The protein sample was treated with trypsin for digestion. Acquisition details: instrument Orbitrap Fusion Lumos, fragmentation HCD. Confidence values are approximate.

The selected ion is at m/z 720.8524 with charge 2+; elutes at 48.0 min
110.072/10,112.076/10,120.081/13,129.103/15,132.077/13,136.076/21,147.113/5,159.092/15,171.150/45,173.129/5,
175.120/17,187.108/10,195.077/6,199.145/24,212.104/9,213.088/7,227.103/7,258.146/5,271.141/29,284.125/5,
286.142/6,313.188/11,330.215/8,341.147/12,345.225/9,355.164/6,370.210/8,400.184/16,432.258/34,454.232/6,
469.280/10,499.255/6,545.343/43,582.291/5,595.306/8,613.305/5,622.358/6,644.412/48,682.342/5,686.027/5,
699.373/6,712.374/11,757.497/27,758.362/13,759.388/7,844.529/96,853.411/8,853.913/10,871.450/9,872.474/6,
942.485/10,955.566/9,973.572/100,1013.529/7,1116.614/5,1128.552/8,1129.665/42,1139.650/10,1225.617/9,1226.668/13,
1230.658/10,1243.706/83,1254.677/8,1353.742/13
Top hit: GSAPDAALYWYAR
Match confidence: 0.90
Competing matches: none
Modifications: none; Monoisotopic mass: 1439.6834 Da; Explained intensity: 12%; Cleavages seen: 8 of 12; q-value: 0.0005
Fragment annotation: {"imm(Y)": 136.076, "imm(W)": 159.092, "y1": 175.120, "y4": 595.306, "y10(2+)": 613.305, "y5": 758.362, "y6": 871.450, "y7": 942.485, "y8": 1013.529, "y9": 1128.552, "y10": 1225.617}